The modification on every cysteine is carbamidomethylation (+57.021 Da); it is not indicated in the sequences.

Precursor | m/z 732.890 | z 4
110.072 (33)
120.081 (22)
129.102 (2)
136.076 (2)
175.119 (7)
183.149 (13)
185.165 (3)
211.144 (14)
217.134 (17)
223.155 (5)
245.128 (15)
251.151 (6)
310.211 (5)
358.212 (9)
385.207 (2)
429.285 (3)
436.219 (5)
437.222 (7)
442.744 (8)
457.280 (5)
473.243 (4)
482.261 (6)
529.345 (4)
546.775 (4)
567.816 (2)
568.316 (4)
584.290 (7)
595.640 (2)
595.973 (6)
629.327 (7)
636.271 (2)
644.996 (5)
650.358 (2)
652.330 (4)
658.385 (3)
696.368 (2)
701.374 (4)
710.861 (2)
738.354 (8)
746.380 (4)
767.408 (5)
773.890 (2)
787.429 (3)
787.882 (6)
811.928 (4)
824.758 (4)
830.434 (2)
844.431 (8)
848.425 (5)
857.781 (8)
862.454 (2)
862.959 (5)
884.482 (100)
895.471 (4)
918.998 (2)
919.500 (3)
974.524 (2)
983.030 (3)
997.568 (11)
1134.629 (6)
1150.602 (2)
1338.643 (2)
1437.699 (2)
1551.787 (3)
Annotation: y1 (175.119), y5 (529.345), y6 (658.385), y7 (787.429), y8 (884.482), y8^2 (442.744), y9 (997.568), y10 (1134.629), y10^2 (567.816), y15^2 (811.928), y16^2 (862.454), y17^2 (918.998), y18^2 (983.030), y19^3 (701.374), y21^2 (1150.602), y21^3 (767.408), y23^3 (824.758), y24^3 (857.781), y25^3 (895.471), b2 (245.128), b3 (358.212), b4 (457.280), b6 (629.327), b10^2 (546.775), b13^2 (710.861), b14^2 (746.380), b16^2 (848.425), y18-17^2 (974.524), a2 (217.134), a4 (429.285), internal PL-28 (183.149), internal PL (211.144), internal HI-28 (223.155), internal HI (251.151), internal PLV (310.211), internal LVGD (385.207), internal PLVGD (482.261), imm(H) (110.072), imm(F) (120.081), y17^2+i (919.500)
Ranked matches: {"FPLVGDPTHQLTNAFGVHIPEEGLALR": 0.99}
Modified residues: none | Formula: C134H206N36O38 | Theoretical neutral mass: 2927.5294 Da | Share of listed intensity explained: 80% | Backbone bonds with an ion: 19 of 26

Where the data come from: The protease used was trypsin. The spectra were recorded on Q Exactive HF.